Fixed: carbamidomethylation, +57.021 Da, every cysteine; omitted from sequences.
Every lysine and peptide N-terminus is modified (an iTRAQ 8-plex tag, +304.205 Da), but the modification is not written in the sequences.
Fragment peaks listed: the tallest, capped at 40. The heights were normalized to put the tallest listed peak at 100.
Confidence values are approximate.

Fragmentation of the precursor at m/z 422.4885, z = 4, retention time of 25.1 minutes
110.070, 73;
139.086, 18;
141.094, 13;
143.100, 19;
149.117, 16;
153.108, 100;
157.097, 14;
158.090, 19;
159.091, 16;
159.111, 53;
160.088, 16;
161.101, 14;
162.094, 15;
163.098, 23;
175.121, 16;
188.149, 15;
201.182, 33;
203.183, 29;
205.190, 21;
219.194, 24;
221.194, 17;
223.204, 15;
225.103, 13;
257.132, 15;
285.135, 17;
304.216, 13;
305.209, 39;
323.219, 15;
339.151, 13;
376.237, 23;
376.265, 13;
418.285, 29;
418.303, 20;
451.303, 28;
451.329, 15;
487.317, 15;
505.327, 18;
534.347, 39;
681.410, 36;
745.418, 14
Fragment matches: 175.121 -> y1+ +R, 158.090 -> y1-NH3+, 110.070 -> immonium H
Shortlist:
#1 AHLPPDHLVEVR (prob. 50%)
Precursor neutral mass: 1685.925 Da

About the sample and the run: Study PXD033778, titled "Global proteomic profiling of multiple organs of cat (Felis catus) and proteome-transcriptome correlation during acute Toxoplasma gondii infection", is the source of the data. Species: Felis catus. Conditions of this sample: time: 7 days post-infection. Proteins were cut into peptides with trypsin. The mass spectrometer was TripleTOF 5600.